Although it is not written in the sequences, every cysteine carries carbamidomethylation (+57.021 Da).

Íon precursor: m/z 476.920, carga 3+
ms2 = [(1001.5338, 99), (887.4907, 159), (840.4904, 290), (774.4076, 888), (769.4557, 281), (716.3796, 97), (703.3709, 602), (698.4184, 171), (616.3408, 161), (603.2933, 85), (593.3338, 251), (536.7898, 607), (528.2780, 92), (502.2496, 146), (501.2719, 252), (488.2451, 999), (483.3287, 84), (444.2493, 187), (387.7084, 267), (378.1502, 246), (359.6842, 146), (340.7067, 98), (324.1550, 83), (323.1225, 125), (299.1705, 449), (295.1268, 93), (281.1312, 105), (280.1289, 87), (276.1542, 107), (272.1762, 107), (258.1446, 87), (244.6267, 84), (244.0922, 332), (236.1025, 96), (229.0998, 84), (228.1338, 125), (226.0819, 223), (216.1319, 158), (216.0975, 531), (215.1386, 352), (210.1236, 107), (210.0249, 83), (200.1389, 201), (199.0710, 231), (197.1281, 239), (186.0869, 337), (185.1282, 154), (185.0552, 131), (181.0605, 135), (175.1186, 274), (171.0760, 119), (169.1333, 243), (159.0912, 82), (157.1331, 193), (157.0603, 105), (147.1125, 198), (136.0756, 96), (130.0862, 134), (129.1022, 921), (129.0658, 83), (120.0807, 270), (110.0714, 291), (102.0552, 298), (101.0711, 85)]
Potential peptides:
  NELANIASKPSER - 99%
Theoretical neutral mass: 1427.7369 Da | Explained intensity: 55% | Bonds covered: 9 of 12 | Source protein: Collagen alpha-1(XII) chain (COL12A1, Q99715) | Position in protein: 2466-2478 | Protein's organism: Homo sapiens
Identified fragments: 102.06 [immonium E], 157.13 [int. LA-CO], 175.12 [y(1)], 185.13 [int. LA], 186.09 [int. AN], 200.14 [int. NI-CO], 216.10 [a(2)], 216.13 [int. SK], 226.08 [b(2)-H2O], 228.13 [int. NI], 244.09 [b(2)], 244.63 [y(4)^2], 299.17 [int. LAN], 387.71 [y(7)^2], 444.25 [y(8)^2], 488.25 [y(4)], 501.27 [y(9)^2], 528.28 [y(10)-NH3^2], 536.79 [y(10)^2], 593.33 [y(11)^2], 616.34 [y(5)], 703.37 [y(6)], 774.41 [y(7)], 887.49 [y(8)], 1001.53 [y(9)]

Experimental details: The sample was prepared from Homo sapiens. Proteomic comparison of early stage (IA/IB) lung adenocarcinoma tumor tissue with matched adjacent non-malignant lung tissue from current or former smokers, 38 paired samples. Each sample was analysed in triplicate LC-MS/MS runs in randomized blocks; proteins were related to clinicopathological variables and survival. Sample conditions: material: lung tissue; clinical group: adjacent non-malignant lung tissue; method: nanoLC-MS/MS, Q Exactive Plus, data-dependent, label-free. The data were collected using HCD fragmentation.